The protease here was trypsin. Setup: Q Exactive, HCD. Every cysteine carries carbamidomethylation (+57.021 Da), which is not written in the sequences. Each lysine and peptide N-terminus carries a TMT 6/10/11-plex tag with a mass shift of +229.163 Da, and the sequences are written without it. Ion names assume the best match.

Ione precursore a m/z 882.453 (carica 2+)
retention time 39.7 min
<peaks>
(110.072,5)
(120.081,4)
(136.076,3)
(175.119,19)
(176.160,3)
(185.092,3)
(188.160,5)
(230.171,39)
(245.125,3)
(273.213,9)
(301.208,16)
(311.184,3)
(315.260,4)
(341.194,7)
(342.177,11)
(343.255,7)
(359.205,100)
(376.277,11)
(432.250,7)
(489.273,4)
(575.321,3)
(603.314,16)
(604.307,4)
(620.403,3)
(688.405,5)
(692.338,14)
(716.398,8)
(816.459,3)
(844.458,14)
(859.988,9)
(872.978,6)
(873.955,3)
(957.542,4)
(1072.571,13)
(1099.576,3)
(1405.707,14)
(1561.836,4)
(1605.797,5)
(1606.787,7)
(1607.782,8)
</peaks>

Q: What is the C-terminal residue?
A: R (arginine).

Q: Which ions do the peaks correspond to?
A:
359.205,y3
230.171,intact tag
175.119,y1
301.208,b1
603.314,b4
844.458,b6
692.338,y6
1405.707,b11
1072.571,b8
342.177,y3-NH3
273.213,a1
716.398,b5
341.194,y3-H2O
432.250,b2
688.405,a5
957.542,b7
489.273,b3
120.081,immonium F
185.092,int(PS)
245.125,y2-NH3
816.459,a6
575.321,a4

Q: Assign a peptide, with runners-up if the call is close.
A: AMGNLQIDFADPSR
Probability: 99%

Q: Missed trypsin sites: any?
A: Missed sites: 0.

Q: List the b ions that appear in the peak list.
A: b1, b2, b3, b4, b5, b6, b7, b8 and b11.